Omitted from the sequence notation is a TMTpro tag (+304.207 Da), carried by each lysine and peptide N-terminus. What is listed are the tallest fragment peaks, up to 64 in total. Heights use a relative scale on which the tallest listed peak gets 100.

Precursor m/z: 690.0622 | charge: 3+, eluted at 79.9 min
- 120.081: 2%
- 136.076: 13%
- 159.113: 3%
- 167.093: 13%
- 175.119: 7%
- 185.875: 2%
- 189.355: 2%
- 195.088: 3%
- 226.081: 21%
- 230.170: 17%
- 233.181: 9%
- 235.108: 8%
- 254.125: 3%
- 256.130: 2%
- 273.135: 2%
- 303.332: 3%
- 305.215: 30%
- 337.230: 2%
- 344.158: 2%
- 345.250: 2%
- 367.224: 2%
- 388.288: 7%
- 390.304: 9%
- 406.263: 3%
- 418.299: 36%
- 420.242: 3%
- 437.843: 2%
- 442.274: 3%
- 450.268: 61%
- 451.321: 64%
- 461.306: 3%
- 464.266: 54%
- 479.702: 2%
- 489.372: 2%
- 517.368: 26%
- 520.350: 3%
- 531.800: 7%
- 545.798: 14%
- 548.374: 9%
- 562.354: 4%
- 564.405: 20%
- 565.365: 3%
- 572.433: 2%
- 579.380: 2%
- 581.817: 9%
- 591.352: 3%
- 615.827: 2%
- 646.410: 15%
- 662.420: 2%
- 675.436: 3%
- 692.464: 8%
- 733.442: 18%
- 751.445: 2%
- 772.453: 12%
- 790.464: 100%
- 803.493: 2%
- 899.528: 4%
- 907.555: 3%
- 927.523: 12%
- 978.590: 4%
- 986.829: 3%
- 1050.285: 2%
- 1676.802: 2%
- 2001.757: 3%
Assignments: 451.321 (y1 +K), 564.405 (y2 +I), 692.464 (y3 +Q), 907.555 (y5 +SQ), 978.590 (y6 +A), 418.299 (b1 +L), 517.368 (b2 +V), 646.410 (b3 +E), 733.442 (b4 +S), 790.464 (b5 +G), 927.523 (b6 +H), 464.266 (b6^2), 545.798 (b7^2 +Y), 675.436 (y3-NH3), 803.493 (y4-NH3), 772.453 (b5-H2O), 615.827 (b9-H2O^2), 390.304 (a1), 489.372 (a2), 899.528 (a6), 167.093 (internal-GH-CO), 195.088 (internal-GH), 235.108 (internal-YA), 344.158 (internal-SQQ), 136.076 (immonium Y), 305.215 (intact tag)
Top candidate: LVESGHYASQQIK
Probability correct: 0.99
Modifications: only the fixed ones
Formula: C80[13C]14H152N20[15N]4O27
Calculated mass: 2067.1610 Da
Intensity explained: 68%
Bonds covered: 11 of 12
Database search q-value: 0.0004
Stretches of unproven order: S9-Q10

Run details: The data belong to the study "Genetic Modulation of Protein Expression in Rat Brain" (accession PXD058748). The sample originates from Rattus norvegicus. Experimental condition: material: whole brain. For digestion, trypsin was used. MS/MS on Orbitrap Fusion, fragmentation by HCD.